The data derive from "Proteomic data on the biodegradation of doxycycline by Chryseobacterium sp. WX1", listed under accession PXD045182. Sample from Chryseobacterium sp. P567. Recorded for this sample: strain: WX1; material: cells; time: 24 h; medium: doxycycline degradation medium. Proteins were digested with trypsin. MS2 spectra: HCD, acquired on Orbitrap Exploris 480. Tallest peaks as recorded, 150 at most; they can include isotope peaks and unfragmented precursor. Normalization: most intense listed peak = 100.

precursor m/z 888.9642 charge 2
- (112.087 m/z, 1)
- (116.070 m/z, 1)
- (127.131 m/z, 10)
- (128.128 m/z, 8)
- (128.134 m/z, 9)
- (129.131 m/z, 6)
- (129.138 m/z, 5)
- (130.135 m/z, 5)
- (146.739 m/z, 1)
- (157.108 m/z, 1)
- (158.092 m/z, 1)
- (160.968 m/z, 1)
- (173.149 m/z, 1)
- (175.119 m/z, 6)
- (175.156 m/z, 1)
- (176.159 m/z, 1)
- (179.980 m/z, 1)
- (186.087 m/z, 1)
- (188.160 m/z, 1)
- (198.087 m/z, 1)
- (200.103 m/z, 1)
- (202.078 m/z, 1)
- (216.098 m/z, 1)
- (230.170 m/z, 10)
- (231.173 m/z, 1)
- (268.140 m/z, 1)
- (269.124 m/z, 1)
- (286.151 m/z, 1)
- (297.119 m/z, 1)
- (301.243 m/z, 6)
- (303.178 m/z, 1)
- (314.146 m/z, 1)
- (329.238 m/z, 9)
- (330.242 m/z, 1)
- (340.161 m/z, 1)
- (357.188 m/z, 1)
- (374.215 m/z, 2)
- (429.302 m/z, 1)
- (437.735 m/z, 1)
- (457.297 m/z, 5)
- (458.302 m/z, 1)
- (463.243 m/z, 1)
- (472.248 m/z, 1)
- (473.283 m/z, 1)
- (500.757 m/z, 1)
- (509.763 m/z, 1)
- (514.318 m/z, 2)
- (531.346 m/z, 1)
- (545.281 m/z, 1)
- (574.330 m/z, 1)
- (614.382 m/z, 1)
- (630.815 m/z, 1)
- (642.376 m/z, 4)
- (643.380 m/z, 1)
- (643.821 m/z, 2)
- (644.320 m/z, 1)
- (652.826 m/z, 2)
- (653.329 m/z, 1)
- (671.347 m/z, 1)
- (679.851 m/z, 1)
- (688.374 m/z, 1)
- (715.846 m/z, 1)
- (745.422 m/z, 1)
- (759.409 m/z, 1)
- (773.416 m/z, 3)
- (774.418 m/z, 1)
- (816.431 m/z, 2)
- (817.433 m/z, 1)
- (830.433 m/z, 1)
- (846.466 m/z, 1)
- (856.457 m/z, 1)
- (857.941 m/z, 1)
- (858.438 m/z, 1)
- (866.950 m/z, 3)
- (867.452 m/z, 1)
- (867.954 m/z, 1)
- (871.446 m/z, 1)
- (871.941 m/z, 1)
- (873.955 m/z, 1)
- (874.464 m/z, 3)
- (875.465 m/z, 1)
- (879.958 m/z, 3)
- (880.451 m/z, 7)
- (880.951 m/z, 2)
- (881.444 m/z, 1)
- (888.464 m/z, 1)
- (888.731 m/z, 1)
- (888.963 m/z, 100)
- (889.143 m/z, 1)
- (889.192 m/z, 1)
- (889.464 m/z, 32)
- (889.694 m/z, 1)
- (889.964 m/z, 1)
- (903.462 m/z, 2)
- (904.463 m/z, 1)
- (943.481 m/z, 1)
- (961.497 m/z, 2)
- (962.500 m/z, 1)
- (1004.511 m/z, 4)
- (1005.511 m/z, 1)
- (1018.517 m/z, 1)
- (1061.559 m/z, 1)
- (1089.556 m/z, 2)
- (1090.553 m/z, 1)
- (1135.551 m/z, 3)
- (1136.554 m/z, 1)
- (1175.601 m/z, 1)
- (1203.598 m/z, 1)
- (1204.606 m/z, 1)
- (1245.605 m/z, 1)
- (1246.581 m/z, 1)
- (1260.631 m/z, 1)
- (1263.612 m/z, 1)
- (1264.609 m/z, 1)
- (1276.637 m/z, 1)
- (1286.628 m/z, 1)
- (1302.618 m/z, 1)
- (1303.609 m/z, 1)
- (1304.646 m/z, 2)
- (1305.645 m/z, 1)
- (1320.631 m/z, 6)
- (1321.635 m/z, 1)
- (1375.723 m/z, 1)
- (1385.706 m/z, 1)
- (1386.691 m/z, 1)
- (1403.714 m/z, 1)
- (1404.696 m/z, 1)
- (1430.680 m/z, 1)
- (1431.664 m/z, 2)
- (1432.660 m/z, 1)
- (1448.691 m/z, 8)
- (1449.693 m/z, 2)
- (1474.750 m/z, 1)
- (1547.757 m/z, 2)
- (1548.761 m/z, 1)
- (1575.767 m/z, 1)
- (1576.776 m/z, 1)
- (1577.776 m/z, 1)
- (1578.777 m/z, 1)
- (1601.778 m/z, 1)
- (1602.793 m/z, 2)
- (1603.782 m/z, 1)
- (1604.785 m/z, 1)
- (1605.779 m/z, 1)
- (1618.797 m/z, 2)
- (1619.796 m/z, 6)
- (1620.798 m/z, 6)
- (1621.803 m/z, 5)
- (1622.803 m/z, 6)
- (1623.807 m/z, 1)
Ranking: {"(tmt)-VQGQMTSGANTVAQR": 0.99}
Elemental formula: C69[13C]4H126N23[15N]O25S
Monoisotopic mass: 1775.9151 Da
Mass error: -0.7 ppm
Matched intensity: 83%
Precursor neutral mass: 1775.914 Da
Order not shown by the fragments: none
Interpreted peaks:
175.119  y(1)
303.178  y(2)
374.215  y(3)
473.283  y(4)
574.330  y(5)
688.374  y(6)
759.409  y(7)
816.431  y(8)
903.462  y(9)
1004.511  y(10)
1135.551  y(11)
1263.612  y(12)
1320.631  y(13)
1448.691  y(14)
329.238  b(1)
457.297  b(2)
514.318  b(3)
642.376  b(4)
773.416  b(5)
874.464  b(6)
961.497  b(7)
1018.517  b(8)
1089.556  b(9)
1203.598  b(10)
1304.646  b(11)
1403.714  b(12)
1474.750  b(13)
157.108  y(1)-H2O
158.092  y(1)-NH3
286.151  y(2)-NH3
357.188  y(3)-NH3
671.347  y(6)-NH3
1245.605  y(12)-H2O
1246.581  y(12)-NH3
1302.618  y(13)-H2O
1303.609  y(13)-NH3
1430.680  y(14)-H2O
1431.664  y(14)-NH3
715.846  y(14)-H2O++
856.457  b(6)-H2O
943.481  b(7)-H2O
1286.628  b(11)-H2O
1385.706  b(12)-H2O
1386.691  b(12)-NH3
301.243  a(1)
429.302  a(2)
614.382  a(4)
745.422  a(5)
846.466  a(6)
1061.559  a(9)
1175.601  a(10)
1375.723  a(12)
879.958  p-H2O++
880.451  p-NH3++
888.963  p++
186.087  QG internal
198.087  NT-H2O internal
200.103  AQ internal
216.098  NT internal
314.146  QGQ internal
112.087  Imm-R-NH3
230.170  tag ion
127.131  tag reporter
128.128  tag reporter
128.134  tag reporter
129.131  tag reporter
129.138  tag reporter
130.135  tag reporter
231.173  tag ion 13C
330.242  b(1) 13C
458.302  b(2) 13C
643.380  b(4) 13C
774.418  b(5) 13C
817.433  y(8) 13C
875.465  b(6) 13C
880.951  p-NH3++ 13C
889.464  p++ 13C
889.964  p++ 13C2
904.463  y(9) 13C
962.500  b(7) 13C
1005.511  y(10) 13C
1090.553  b(9) 13C
1136.554  y(11) 13C
1204.606  b(10) 13C
1264.609  y(12) 13C
1305.645  b(11) 13C
1321.635  y(13) 13C
1432.660  y(14)-NH3 13C
1449.693  y(14) 13C